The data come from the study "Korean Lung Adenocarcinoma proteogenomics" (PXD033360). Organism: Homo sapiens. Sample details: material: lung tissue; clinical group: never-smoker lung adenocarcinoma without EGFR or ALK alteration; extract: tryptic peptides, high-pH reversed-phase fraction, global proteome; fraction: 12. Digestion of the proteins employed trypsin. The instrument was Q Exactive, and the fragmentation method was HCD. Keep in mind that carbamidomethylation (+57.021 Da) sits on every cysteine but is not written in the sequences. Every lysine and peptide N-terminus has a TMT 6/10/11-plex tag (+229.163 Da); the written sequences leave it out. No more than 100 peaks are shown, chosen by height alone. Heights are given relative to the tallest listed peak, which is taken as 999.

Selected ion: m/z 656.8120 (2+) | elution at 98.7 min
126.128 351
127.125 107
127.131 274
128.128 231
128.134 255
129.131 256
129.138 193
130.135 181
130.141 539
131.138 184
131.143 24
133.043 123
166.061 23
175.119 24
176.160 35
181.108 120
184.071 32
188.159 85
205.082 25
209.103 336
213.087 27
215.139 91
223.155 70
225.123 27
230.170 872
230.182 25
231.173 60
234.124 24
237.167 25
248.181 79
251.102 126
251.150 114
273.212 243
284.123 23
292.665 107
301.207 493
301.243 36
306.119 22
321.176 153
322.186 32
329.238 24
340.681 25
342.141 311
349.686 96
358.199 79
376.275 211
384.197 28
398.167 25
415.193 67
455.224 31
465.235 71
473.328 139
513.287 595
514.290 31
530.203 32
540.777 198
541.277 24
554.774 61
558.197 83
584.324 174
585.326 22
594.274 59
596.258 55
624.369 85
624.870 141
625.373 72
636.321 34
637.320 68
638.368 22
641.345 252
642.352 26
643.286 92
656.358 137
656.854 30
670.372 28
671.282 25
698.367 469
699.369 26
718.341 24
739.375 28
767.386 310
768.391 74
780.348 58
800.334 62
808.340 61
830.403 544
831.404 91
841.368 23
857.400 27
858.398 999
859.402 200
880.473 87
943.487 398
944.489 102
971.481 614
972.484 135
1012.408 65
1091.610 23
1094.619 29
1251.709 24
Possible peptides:
1) APDAGGCLHAD, 99%
Molecular formula: C51[13C]4H86N15[15N]O19S | Error: +1.1 ppm | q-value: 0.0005 | Species: Homo sapiens | Residues whose order the peaks leave open: P2-D3, A10-D11
Fragment annotation: b7 = 858.398, cleaved tag = 230.170, b8 = 971.481, b3 = 513.287, a7 = 830.403, reporter ion = 130.141, b1 = 301.207, b6 = 698.367, a8 = 943.487, reporter ion = 126.128, int(HA) = 209.103, y3 = 342.141, reporter ion = 127.131, reporter ion = 129.131, reporter ion = 128.134, b5 = 641.345, a1 = 273.212, reporter ion = 128.128, b7 iso1 = 859.402, reporter ion = 129.138, reporter ion = 131.138, reporter ion = 130.135, b4 = 584.324, b8 iso1 = 972.484, imm(C(cam)) = 133.043, int(HA-CO) = 181.108, int(LH) = 251.150, reporter ion = 127.125, a8 iso1 = 944.489, a7 iso1 = 831.404, int(PDAGGC) = 558.197, int(LH-CO) = 223.155, y10 = 1012.408, y8 = 800.334, b9^2 = 554.774, cleaved tag iso1 = 231.173, int(LHA) = 322.186, b3 iso1 = 514.290, y4 = 455.224, a6 = 670.372, int(PD) = 213.087, b5 iso1 = 642.352, b6 iso1 = 699.369, int(PDAGG) = 398.167, y2 = 205.082, reporter ion = 131.143, int(PDA) = 284.123, b4 iso1 = 585.326